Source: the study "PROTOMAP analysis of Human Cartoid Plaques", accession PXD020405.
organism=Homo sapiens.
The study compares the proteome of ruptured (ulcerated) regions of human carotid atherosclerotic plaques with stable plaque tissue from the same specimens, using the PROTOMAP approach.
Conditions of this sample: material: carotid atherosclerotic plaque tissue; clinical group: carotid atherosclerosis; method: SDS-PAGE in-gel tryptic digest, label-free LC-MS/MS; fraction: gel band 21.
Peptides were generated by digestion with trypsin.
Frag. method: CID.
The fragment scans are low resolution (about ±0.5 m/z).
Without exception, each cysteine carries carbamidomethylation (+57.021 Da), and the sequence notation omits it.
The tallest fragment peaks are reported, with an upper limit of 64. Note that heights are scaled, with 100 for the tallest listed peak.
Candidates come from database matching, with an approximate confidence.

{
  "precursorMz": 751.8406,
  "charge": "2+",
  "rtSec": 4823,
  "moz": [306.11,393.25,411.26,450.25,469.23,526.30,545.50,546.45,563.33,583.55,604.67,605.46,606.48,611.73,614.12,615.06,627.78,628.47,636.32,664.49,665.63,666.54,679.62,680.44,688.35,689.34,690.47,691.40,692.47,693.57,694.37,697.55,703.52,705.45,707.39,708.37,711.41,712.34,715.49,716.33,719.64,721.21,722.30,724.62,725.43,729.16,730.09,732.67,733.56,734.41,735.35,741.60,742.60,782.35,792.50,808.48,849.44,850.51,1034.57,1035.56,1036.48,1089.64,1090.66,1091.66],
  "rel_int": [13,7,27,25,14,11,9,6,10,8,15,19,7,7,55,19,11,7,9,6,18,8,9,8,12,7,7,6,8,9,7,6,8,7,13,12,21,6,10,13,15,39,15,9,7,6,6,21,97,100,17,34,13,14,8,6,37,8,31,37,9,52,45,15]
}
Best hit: (fo)-GYGYGQGAGTLSTDK
Reliability: highly likely
Competing matches: -
Mods: formylation on the N-terminus | Monoisotopic mass: 1501.6685 Da | Mass error: -1.2 ppm | Intensity explained: 24% | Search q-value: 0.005 | Protein: Cysteine and glycine-rich protein 1 (CSRP1, P21291) | Organism: Homo sapiens
Fragment matches: {"b3": 306.11, "y4": 450.25, "b4": 469.23, "b5": 526.30, "y5": 563.33, "y13++": 627.78, "b6-H2O": 636.32, "y6": 664.49, "y7-H2O": 703.52, "b7": 711.41, "b7 13C": 712.34, "b8": 782.35, "y8": 792.50, "y9": 849.44, "y9 13C": 850.51, "y11": 1034.57, "b11-H2O": 1035.56}